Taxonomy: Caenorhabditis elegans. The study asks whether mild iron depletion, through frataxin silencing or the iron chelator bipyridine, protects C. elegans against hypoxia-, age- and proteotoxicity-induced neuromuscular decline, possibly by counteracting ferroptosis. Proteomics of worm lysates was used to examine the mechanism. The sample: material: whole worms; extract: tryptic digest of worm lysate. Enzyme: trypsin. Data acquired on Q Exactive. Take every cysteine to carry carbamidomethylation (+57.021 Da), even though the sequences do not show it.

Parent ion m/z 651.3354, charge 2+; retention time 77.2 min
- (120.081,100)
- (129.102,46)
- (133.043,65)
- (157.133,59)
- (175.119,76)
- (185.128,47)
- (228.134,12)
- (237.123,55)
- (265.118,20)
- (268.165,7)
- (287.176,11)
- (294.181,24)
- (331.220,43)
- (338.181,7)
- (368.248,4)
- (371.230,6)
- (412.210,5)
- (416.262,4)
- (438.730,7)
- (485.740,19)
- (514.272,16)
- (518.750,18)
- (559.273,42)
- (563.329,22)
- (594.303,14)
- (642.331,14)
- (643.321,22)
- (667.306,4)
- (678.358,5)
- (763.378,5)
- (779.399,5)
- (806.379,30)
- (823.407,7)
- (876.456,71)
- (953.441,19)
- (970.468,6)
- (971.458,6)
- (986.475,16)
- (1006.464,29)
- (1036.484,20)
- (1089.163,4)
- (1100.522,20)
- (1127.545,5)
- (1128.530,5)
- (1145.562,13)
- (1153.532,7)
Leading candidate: ALFFYEAERR [0.99]
Mods: none | Elemental formula: C61H88N16O16 | Precursor mass error: -0.1 ppm | Share of listed intensity explained: 51% | Residues whose order the peaks leave open: A1-L2, E6-E8
Peaks accounted for: 175.119 = y(1), 331.220 = y(2), 823.407 = y(6), 412.210 = y(6)^2+, 970.468 = y(7), 485.740 = y(7)^2+, 559.273 = y(8)^2+, 185.128 = b(2), 642.331 = b(5), 971.458 = b(8), 1127.545 = b(9), 514.272 = y(4)-NH3, 643.321 = y(5)-NH3, 806.379 = y(6)-NH3, 1100.522 = y(8)-NH3, 953.441 = b(8)-H2O, 157.133 = a(2), 120.081 = imm(F)